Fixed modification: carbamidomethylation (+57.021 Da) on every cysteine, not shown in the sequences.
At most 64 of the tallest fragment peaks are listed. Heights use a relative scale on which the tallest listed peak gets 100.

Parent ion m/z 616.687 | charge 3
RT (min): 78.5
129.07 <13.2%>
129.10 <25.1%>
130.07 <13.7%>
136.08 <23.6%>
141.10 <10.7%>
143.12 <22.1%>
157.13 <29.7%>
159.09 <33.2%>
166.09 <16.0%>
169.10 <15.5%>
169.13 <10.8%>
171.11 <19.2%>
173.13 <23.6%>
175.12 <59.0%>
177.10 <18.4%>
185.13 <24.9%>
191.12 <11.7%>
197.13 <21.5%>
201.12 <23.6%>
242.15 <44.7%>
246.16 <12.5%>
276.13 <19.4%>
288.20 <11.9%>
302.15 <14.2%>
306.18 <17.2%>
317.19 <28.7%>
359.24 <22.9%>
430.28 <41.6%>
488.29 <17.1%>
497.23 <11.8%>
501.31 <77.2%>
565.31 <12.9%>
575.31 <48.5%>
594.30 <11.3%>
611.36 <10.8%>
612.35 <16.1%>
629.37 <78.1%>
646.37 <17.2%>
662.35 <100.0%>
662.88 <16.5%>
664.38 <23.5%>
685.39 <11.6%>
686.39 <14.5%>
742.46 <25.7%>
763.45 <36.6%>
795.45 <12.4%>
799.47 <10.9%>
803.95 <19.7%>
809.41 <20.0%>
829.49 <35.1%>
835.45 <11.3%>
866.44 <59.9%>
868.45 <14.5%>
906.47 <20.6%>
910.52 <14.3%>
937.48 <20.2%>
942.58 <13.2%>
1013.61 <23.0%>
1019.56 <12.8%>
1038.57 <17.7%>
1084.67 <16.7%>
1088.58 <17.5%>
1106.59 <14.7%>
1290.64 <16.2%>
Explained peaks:
129.07,b2
175.12,y1
242.15,b3
246.16,y2
317.19,y3
430.28,y4
501.31,y5
611.36,y12 2+
612.35,y6-NH3
629.37,y6
742.46,y7
795.45,y16-NH3 2+
803.95,y16 2+
829.49,y8
835.45,b9
906.47,b10
942.58,y9
1013.61,y10
1019.56,b11
1088.58,b12-H2O
1106.59,b12
Peptide candidates:
1) AGLGTLNHAALSLQALAAR 99%
Modifications: none | Intensity explained: 38% | Backbone bonds with an ion: 13 of 18 | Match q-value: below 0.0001 | From protein: ATP-dependent dethiobiotin synthetase BioD (bioD, Q1DCV7) | Position in protein: 148-166 | Neutral mass: 1847.039 Da
Another precursor seems to contribute: IGAVHSVVFAGFSSEALR (3+, m/z 616.33): b2 171.11, y2 288.20, y3 359.24, y4 488.29, b6 565.31, y5 575.31, y6 662.35, b7 664.38, b8 763.45, y7 809.41, y8 866.44, b9 910.52, y9 937.48, b11 1038.57

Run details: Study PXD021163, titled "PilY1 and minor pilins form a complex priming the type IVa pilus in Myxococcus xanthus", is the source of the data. Organism of origin: Myxococcus xanthus DK 1622. The study asks how PilY1 and four minor pilins contribute to type IVa pilus extension in Myxococcus xanthus. Label-free proteomics was used on whole-cell extracts of cells grown on CTT agar and on pull-downs of tagged PilY1.3 or PilW3 against tagged GFP controls, to find interaction partners within the pilus machine. Sample conditions: strain: DK1622 derivative. Proteins were subjected to digestion with trypsin. MS used: Q Exactive.